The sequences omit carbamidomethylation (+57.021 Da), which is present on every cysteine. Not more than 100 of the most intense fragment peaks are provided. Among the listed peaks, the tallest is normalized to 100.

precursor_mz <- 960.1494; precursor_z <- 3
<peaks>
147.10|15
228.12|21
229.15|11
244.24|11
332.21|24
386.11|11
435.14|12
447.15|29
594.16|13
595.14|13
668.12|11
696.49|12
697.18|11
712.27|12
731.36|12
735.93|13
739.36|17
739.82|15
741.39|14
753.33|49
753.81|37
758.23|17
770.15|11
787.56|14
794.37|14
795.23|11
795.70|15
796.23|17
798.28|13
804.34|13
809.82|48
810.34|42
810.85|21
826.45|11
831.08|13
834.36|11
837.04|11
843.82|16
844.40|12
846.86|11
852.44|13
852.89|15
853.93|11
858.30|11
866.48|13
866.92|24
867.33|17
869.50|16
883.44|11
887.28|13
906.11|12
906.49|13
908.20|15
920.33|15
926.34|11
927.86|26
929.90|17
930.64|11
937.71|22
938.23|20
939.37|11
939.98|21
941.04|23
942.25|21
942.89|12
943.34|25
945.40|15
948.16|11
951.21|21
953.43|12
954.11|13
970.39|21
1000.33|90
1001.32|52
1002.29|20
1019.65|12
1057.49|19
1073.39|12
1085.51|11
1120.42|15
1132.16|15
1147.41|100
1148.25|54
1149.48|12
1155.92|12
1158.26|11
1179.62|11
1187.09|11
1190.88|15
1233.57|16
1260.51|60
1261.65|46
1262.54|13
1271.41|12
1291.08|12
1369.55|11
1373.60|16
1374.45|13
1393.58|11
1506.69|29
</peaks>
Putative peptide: LNASLSAHPEKDELILFGGEYFN(deam)GQK 98%
Modifications: deamidation on N23
Precursor mass error: +2.7 ppm
Protein's organism: Mus musculus
Order taken from the database: L1-N2, L5-H8, P9-E10, K11-L14, G19-Y21, G24-Q25
Assignments: 147.10 is y1 | 228.12 is b2 | 332.21 is y3 | 386.11 is b4 | 447.15 is y4 | 594.16 is y5 | 753.33 is b14²⁺ | 794.37 is b8 | 809.82 is b15²⁺ | 866.92 is b16²⁺ | 926.34 is y8-NH3 | 929.90 is y16²⁺ | 939.98 is b17²⁺ | 943.34 is y8 | 954.11 is precursor-H2O³⁺ | 1000.33 is y9 | 1001.32 is y9 M+1 | 1147.41 is y10 | 1148.25 is y10 M+1 | 1260.51 is y11 | 1261.65 is y11 M+1 | 1291.08 is y23²⁺ | 1373.60 is y12 | 1374.45 is y12 M+1

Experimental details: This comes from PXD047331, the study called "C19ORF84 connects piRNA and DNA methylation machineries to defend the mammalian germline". The sample was prepared from Mus musculus. Protein digestion was performed with trypsin. Instrument: Orbitrap Fusion Lumos, HCD. Expect fragment mass errors of up to 0.5 m/z.